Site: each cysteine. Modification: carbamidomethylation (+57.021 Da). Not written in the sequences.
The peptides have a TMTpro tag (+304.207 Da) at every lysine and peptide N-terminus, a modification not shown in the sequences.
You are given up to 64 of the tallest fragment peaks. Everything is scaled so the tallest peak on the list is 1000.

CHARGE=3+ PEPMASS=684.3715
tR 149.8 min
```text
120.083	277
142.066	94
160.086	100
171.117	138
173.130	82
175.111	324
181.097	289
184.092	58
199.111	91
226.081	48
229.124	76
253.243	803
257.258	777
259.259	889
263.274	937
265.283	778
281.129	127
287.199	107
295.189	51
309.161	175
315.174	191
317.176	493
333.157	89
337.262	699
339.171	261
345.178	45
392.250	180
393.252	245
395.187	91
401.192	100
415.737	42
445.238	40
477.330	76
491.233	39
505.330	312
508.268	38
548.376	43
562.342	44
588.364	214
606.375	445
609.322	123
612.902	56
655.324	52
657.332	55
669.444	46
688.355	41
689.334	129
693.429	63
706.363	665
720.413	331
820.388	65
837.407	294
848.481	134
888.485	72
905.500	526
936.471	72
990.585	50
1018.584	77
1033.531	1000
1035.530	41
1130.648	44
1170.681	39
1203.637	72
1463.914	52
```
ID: SITNQGLPVMPTFWR
P(correct): 0.99
Calculated mass: 2050.0995 Da
Share of listed intensity explained: 38%
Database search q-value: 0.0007
Species: Cricetulus griseus
Measured neutral mass: 2050.093 Da
Peptide ends: one end was not made by the enzyme
Stretches of unproven order: F13-R15
Marked peaks: 120.08 is imm. F; 345.18 is y5-NH3++; 392.25 is b1; 477.33 is a2; 491.23 is y3-NH3; 505.33 is b2; 508.27 is y3; 588.36 is b3-H2O; 606.38 is b3; 609.32 is y4; 657.33 is y11-H2O++; 688.36 is y5-H2O; 689.33 is y5-NH3; 706.36 is y5; 720.41 is b4; 820.39 is y6-NH3; 837.41 is y6; 848.48 is b5; 888.49 is b6-NH3; 905.50 is b6; 936.47 is y7; 990.59 is a7; 1018.58 is b7; 1033.53 is y8; 1203.64 is y10

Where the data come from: The specimen is from Cricetulus griseus. Experimental condition: run type: fraction series; strain: CHO-K1 GS; material: cells; extract: tryptic peptides, high pH reversed-phase fraction; fraction: fraction 4. Digested with trypsin. Acquisition was done on timsTOF Pro.